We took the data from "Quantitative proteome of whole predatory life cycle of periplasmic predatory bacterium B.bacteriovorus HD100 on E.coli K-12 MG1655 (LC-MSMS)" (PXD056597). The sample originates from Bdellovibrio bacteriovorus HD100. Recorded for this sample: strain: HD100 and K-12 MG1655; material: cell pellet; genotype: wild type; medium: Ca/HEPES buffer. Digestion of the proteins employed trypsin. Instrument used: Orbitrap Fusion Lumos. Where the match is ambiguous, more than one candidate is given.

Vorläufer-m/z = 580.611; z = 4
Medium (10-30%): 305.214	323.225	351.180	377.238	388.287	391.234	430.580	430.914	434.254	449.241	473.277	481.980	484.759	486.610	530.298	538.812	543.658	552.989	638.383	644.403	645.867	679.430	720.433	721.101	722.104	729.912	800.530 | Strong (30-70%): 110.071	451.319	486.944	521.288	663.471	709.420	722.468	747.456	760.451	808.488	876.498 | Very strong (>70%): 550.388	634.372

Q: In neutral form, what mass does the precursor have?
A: 2318.415 Da, calculated as (m/z − 1.00728) × 4.

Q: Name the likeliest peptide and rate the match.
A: [TMTpro]-ESILEPNK[TMTpro]HIVK[TMTpro] - 0.99

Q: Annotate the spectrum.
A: 550.388 y2+ | 634.372 b3+ | 876.498 b5+ | 451.319 y1+ | 110.071 imm(H) | 747.456 b4+ | 760.451 b8++ | 722.468 y7++ | 663.471 y3+ | 521.288 b2+ | 481.980 y7+++ | 552.989 b9+++ | 644.403 int PNK[TMTpro] | 305.214 intact tag | 800.530 y4+ | 434.254 b1+

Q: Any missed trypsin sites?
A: Count: 1. Location: after K8.